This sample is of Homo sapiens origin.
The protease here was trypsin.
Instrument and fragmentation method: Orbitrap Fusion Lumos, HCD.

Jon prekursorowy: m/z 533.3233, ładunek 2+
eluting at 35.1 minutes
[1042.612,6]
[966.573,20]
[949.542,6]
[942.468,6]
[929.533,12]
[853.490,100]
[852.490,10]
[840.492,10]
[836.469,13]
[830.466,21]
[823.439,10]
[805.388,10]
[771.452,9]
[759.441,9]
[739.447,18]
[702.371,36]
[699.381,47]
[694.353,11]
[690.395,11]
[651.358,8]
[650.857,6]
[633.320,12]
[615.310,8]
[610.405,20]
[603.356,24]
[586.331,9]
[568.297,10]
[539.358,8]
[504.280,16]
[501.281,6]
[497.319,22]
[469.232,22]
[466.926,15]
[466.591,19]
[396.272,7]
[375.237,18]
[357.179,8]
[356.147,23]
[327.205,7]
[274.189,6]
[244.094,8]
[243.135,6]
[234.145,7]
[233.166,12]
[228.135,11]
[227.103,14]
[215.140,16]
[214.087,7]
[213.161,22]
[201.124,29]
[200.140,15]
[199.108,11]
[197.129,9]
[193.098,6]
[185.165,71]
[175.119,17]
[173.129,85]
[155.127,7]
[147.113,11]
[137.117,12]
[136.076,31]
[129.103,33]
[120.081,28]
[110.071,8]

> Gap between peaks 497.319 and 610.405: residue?
Taking the difference yields 113.086, in agreement with leucine or isoleucine (L/I), residue mass 113.084.

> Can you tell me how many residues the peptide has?
A total of 9 residues.

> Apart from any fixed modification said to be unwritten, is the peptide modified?
The answer is yes: a heavy SILAC label on K9.

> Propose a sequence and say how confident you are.
VLNELTQLK[+8.0142]
Confidence: very high, 99%
Close rivals: n/a

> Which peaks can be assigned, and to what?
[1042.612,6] [none]
[966.573,20] [y8]
[949.542,6] [y8-NH3]
[942.468,6] [none]
[929.533,12] [none]
[853.490,100] [y7]
[852.490,10] [none]
[840.492,10] [none]
[836.469,13] [y7-NH3]
[830.466,21] [none]
[823.439,10] [none]
[805.388,10] [none]
[771.452,9] [none]
[759.441,9] [none]
[739.447,18] [y6]
[702.371,36] [none]
[699.381,47] [none]
[694.353,11] [none]
[690.395,11] [none]
[651.358,8] [none]
[650.857,6] [none]
[633.320,12] [none]
[615.310,8] [none]
[610.405,20] [y5]
[603.356,24] [none]
[586.331,9] [none]
[568.297,10] [none]
[539.358,8] [none]
[504.280,16] [none]
[501.281,6] [none]
[497.319,22] [y4]
[469.232,22] [none]
[466.926,15] [none]
[466.591,19] [none]
[396.272,7] [y3]
[375.237,18] [none]
[357.179,8] [internal LNE]
[356.147,23] [none]
[327.205,7] [b3]
[274.189,6] [none]
[244.094,8] [none]
[243.135,6] [none]
[234.145,7] [none]
[233.166,12] [none]
[228.135,11] [none]
[227.103,14] [none]
[215.140,16] [none]
[214.087,7] [none]
[213.161,22] [b2]
[201.124,29] [none]
[200.140,15] [none]
[199.108,11] [none]
[197.129,9] [none]
[193.098,6] [none]
[185.165,71] [a2]
[175.119,17] [none]
[173.129,85] [none]
[155.127,7] [y1]
[147.113,11] [none]
[137.117,12] [y1-H2O]
[136.076,31] [none]
[129.103,33] [none]
[120.081,28] [none]
[110.071,8] [none]

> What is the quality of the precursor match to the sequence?
Calculated m/z: 533.3233; error: -0.1 ppm.

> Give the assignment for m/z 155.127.
Ion y1 is the peak at m/z 155.127: the last residue (K), charge 1+.

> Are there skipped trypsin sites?
Count: 0.

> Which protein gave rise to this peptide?
Ankycorbin (RAI14, Q9P0K7), residues 709 to 717.